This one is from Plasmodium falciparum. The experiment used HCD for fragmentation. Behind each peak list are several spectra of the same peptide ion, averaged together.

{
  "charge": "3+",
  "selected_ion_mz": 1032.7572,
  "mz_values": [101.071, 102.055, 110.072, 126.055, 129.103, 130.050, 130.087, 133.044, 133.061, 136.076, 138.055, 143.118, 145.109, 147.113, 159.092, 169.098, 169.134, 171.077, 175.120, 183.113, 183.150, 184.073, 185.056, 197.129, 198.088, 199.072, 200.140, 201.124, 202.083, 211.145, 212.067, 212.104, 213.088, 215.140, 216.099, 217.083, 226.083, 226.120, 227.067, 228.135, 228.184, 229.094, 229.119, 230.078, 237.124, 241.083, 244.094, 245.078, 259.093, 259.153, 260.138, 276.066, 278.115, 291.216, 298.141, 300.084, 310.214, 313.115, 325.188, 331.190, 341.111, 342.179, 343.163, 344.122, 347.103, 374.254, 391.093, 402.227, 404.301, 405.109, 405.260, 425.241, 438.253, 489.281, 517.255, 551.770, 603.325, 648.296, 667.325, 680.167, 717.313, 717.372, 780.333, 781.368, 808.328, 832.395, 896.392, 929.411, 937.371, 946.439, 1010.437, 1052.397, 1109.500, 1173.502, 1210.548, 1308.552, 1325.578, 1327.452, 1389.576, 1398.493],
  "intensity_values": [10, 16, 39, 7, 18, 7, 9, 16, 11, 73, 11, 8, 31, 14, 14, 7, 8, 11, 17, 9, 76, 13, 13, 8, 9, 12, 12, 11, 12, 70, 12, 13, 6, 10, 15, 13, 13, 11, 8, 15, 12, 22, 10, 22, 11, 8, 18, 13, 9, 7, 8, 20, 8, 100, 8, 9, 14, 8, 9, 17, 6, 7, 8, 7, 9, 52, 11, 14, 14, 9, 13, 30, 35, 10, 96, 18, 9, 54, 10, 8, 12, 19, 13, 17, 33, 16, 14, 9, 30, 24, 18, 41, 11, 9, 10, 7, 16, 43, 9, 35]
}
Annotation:
| m/z | ion |
|---|---|
| 291.216 | y1 |
| 438.253 | y2 |
| 667.325 | y4 |
| 781.368 | y5 |
| 896.392 | y6 |
| 1010.437 | y7 |
| 1173.502 | y8 |
| 1389.576 | y10 |
| 331.190 | b1 |
| 402.227 | b2 |
| 517.255 | b3 |
| 648.296 | b4 |
| 808.328 | b5 |
| 937.371 | b6 |
| 1052.397 | b7 |
| 1327.452 | b9 |
| 1398.493 | b10 |
| 374.254 | y2-CH4SO |
| 489.281 | y3-CH4SO |
| 603.325 | y4-CH4SO |
| 717.372 | y5-CH4SO |
| 832.395 | y6-CH4SO |
| 946.439 | y7-CH4SO |
| 1109.500 | y8-CH4SO |
| 1210.548 | y9-CH4SO |
| 1325.578 | y10-CH4SO |
| 780.333 | a5 |
| 310.214 | internal PLV |
| 344.122 | internal NDN |
| 347.103 | internal C[+57.0215]DA |
| 391.093 | internal DC[+57.0215]D |
| 405.109 | internal C[+57.0215]ED |
| 425.241 | internal PLVD |
| 102.055 | imm E |
| 133.044 | imm C(cam) |
| 136.076 | imm Y |
| 159.092 | imm W |
| 145.109 | tag ion |
ID: [+144.1021]-WADMC[+57.0215]EDC[+57.0215]DAPLVDTYNDNNDM[+15.9949]K[+144.1021], 99%
Elemental formula: C121[13C]6H190N32[15N]2O48S4
Matched intensity: 54%
Cleavages seen: 17 of 22
Order not shown by the fragments: C8-D9, P11-V13, D14-T15, N20-D21